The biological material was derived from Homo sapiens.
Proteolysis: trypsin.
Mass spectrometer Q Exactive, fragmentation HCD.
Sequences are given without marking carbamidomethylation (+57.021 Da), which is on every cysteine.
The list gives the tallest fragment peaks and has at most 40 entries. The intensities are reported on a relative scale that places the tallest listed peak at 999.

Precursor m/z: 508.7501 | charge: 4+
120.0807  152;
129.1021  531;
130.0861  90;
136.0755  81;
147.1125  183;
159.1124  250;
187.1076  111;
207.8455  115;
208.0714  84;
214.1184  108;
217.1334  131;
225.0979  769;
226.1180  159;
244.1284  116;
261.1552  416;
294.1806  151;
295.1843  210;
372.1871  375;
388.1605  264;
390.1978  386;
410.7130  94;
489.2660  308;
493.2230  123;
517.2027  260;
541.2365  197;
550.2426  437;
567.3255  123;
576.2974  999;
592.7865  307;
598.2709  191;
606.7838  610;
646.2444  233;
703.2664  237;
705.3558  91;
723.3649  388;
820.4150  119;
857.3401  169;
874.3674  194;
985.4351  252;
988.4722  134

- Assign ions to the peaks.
  - 120.0807: F immonium
- 129.1021: y_1-H2O+
- 130.0861: y_1-NH3+
- 136.0755: Y immonium
- 147.1125: y_1+
- 159.1124: int(SV-CO)
- 187.1076: int(SV)
- 225.0979: b_2+
- 244.1284: y_2-NH3+
- 261.1552: y_2+
- 372.1871: y_3-H2O+
- 388.1605: b_3+
- 390.1978: y_3+
- 410.7130: y_7++
- 489.2660: y_4+
- 493.2230: b_9++
- 517.2027: b_4+
- 541.2365: b_10-H2O++
- 550.2426: b_10++
- 576.2974: y_5+
- 598.2709: b_11-NH3++
- 606.7838: b_11++
- 646.2444: b_5+
- 703.2664: b_6+
- 705.3558: y_6-H2O+
- 723.3649: y_6+
- 820.4150: y_7+
- 857.3401: b_8+
- 985.4351: b_9+

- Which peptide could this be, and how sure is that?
  SHYEEGPGKNLPFSVENK
Probability: 99%
Other candidates: none found

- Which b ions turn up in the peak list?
  b2, b3, b4, b5, b6, b8, b9, b10 and b11.

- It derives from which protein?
  Cytochrome c oxidase subunit 7C, mitochondrial (COX7C, P15954), residues 17 to 34.

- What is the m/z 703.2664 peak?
  m/z 703.2664 is identified as b_6+, representing the first 6 residues (SHYEEG), charge 1+.